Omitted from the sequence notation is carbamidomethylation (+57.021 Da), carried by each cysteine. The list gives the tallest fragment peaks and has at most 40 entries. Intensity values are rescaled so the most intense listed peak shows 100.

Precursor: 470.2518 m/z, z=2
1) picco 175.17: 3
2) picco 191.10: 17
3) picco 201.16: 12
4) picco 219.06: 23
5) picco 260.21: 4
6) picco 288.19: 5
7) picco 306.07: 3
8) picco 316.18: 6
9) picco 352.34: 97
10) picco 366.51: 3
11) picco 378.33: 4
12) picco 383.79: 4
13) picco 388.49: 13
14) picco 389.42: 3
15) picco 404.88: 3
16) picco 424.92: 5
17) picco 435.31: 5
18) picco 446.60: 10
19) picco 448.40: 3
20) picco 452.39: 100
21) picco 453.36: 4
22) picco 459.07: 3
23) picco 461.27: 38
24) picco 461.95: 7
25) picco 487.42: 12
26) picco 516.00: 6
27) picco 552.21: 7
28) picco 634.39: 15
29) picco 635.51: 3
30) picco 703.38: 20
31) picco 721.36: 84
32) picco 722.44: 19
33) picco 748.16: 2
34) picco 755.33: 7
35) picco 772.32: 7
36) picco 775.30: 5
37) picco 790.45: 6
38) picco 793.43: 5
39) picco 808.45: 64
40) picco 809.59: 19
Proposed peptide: MSSFVGAIK
Confidence in the match: 99%
Mods: none
Chemical formula: C42H70N10O12S
Calculated mass: 938.4895 Da
Precursor error: -0.5 ppm
Intensity explained: 71%
Bonds covered: 7 of 8
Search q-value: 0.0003
Residues whose order the peaks leave open: G6-A7
Fragment matches:
191.10  a2
201.16  b2-H2O
219.06  b2
260.21  y2
288.19  b3-H2O
306.07  b3
352.34  y7-H2O++
404.88  y8++
435.31  b4-H2O
461.27  prec-H2O++
487.42  y5
552.21  b5
634.39  y6
635.51  y6 13C
703.38  y7-H2O
721.36  y7
722.44  y7 13C
775.30  b8-H2O
790.45  y8-H2O
793.43  b8
808.45  y8
809.59  y8 13C

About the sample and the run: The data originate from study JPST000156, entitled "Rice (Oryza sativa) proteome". Sample origin: Oryza sativa. Shotgun proteogenomics of undifferentiated cultured rice cells to build a proteome database that maps peptides to the rice genome and finds novel gene features. Tryptic digests were analysed unfractionated or after strong cation exchange or isoelectric focusing fractionation. Conditions of this sample: material: undifferentiated cultured cells; extract: tryptic digest. The peptides come from proteins digested with trypsin. Data acquired on LTQ Orbitrap. MS2 resolution: low (0.5 m/z tolerance).